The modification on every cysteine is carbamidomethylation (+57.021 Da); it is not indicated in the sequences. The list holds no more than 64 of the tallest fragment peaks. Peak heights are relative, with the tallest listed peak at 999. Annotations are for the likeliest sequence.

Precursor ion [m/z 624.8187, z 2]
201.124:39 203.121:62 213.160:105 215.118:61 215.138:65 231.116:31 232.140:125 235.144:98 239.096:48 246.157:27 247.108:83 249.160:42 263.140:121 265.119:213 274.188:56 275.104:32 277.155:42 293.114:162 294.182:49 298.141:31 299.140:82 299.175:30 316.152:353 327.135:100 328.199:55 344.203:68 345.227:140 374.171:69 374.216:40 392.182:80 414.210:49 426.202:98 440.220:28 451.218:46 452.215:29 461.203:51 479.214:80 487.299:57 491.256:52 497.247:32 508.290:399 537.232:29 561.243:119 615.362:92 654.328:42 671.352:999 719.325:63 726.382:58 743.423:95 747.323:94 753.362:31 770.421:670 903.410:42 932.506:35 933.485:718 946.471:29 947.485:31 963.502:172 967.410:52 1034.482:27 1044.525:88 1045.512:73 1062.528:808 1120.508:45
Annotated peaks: 232.140 [y2+], 235.144 [int. YV-CO], 249.160 [int. YI-CO], 263.140 [int. YV], 265.119 [int. EY-CO], 275.104 [int. EY-H2O], 277.155 [int. YI], 293.114 [int. EY], 298.141 [b3-H2O+], 299.140 [int. YY-CO], 316.152 [b3+], 327.135 [int. YY], 328.199 [y3-NH3+], 345.227 [y3+], 374.171 [int. VEY-H2O], 392.182 [int. VEY], 426.202 [int. YVY], 440.220 [int. YYI], 451.218 [a4+], 461.203 [b4-H2O+], 479.214 [b4+], 508.290 [y4+], 654.328 [y5-NH3+], 671.352 [y5+], 770.421 [y6+], 933.485 [y7+], 1044.525 [y8-H2O+], 1062.528 [y8+]
Leading candidate: SVEYVYYIGR
Probability: 0.99
Next best: n/a
Formula: C59H85N13O17 | Calculated mass: 1247.6186 Da | Mass error: +3.4 ppm | Bonds covered: 7 of 9 | Protein's organism: Galleria mellonella

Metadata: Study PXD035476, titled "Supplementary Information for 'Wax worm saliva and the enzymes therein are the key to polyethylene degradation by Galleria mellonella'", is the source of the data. Origin (species): Galleria mellonella. Experimental condition: material: saliva; time: larva; medium: beeswax. The protease here was trypsin. Instrument | Q Exactive HF.